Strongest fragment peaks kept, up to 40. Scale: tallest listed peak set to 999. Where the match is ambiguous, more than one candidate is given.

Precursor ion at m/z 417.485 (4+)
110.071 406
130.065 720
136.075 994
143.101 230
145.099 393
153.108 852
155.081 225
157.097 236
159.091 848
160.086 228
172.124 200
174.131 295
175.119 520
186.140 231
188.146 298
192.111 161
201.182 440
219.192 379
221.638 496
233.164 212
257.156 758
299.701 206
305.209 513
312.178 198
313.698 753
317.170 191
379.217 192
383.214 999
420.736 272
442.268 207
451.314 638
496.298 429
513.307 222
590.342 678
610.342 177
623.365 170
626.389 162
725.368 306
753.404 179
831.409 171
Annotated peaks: 451.31 [y1]; 623.37 [y3]; 442.27 [b1]; 221.64 [b1++]; 513.31 [b2]; 257.16 [b2++]; 626.39 [b3]; 313.70 [b3++]; 379.22 [b4++]; 420.74 [b5-H2O++]; 110.07 [imm(H)]; 159.09 [imm(W)]; 305.21 [whole tag]
Assignment: [+304.2054]-HALMTWGDK[+304.2054] [0.99]
Chemical formula: C61[13C]14H119N19[15N]2O19S
Calculated mass: 1665.9122 Da
Bonds covered: 6 of 8
Species: Penaeus vannamei
Neutral mass: 1665.911 Da
Stretches of unproven order: T5-W6, G7-D8
Apparently also in the isolation window: [+304.2054]-IGDYLAHR [z=3] - 175.12 [y1]; 312.18 [y2]; 383.21 [y3]; 496.30 [y4]; 590.34 [b3]; 753.40 [b4]; 831.41 [y7]

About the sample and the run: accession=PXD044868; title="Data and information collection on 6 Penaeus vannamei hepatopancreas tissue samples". Species: Penaeus vannamei. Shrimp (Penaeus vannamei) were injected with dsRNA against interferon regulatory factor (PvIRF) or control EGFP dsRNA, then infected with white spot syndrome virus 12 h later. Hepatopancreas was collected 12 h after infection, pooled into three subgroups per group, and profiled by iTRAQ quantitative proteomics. Sample details: material: hepatopancreas; treatment: white spot syndrome virus infection; time: 12 h post infection. Digested with trypsin. The instrument in this experiment was Q Exactive HF.